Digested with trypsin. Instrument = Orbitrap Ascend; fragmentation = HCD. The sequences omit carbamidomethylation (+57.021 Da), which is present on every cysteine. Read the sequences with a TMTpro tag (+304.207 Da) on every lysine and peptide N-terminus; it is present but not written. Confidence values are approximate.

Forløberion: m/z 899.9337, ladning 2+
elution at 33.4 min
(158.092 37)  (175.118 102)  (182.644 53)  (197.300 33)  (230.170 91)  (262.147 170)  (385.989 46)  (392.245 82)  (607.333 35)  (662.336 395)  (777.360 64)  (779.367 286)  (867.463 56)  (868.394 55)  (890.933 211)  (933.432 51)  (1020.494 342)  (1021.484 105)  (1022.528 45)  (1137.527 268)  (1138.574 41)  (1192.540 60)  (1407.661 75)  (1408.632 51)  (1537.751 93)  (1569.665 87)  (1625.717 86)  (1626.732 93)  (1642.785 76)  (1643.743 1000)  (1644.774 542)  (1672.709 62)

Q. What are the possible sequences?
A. SSQGDSGVDLSAESR (prob. 99%)

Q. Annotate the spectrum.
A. y1 175.118, y2 262.147, y6 662.336, y7 777.360, y10 1020.494, y12 1192.540, b1 392.245, b3 607.333, b9 1137.527, y1-NH3 158.092, prec-H2O++ 890.933

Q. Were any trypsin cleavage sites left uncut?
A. None.